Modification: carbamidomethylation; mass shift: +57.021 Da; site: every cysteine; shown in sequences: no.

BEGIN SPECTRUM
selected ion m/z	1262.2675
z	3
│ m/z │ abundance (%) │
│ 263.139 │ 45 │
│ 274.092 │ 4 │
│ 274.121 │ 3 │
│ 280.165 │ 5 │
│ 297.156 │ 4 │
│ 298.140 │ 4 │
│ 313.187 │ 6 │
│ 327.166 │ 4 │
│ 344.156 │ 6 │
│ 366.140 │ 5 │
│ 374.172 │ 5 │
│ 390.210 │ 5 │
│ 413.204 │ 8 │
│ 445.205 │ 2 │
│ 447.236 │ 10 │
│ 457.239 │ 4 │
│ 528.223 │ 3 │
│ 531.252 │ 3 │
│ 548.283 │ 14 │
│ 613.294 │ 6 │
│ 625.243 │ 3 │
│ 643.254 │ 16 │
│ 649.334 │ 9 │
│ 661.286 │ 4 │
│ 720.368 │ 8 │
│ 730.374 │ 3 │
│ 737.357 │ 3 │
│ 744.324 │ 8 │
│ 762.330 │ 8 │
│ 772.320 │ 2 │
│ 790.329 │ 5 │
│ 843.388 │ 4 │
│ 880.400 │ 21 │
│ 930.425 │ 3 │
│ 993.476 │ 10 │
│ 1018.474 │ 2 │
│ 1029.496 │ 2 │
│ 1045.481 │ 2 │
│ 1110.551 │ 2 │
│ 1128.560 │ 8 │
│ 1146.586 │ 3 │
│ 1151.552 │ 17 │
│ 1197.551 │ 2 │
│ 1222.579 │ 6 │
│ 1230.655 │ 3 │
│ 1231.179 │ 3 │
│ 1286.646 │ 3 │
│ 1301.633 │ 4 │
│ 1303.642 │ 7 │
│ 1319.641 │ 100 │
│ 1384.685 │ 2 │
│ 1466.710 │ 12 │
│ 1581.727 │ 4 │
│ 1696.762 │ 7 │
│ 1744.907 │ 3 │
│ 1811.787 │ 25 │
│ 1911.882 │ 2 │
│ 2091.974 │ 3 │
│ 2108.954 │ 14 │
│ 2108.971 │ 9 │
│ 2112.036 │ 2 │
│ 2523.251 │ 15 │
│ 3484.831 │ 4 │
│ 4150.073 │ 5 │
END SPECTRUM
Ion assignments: 390.210 = y3 +WGK; 447.236 = y4 +G; 548.283 = y5 +T; 649.334 = y6 +T; 720.368 = y7 +A; 880.400 = y8 +C; 993.476 = y9 +L; 1151.552 = y11 +GT; 1222.579 = y12 +A; 1319.641 = y13 +P; 1466.710 = y14 +F; 1581.727 = y15 +D; 1696.762 = y16 +D; 1811.787 = y17 +D; 2108.954 = y20 +PTV; 730.374 = b7; 531.252 = y5-17; 1301.633 = y13-18; 1029.496 = b10-18; 1128.560 = b11-18; 274.121 = int CL; 298.140 = int PAQ[Deamidated]; 327.166 = int PAGT; 413.204 = int PTVD; 445.205 = int PAQ[Deamidated]F; 643.254 = int PTVDDD; 661.286 = int PAQ[Deamidated]FSE
Ranked matches:
1) LATPAQ[Deamidated]FSETVSAVCLPTVDDDFPAGTLCATTGWGK (confidence 50%)
2) LATPAQFSETVSAVCLPTVDDDFPAGTLCATTGWGK picked at isotope +1 (confidence 35%)
The 1 Da shift has two readings: isotope or deamidation.
Source protein: Chymotrypsinogen B (Ctrb1, Q9CR35); Position in protein: 126-161; Organism: Mus musculus; Measured neutral mass: 3783.781 Da

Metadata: Taxonomy: Mus musculus. Protein digestion was performed with trypsin. Tandem mass spectra were obtained on timsTOF. These are deconvoluted peaks, so an ion of higher charge, the precursor included, can appear at its 1+ m/z.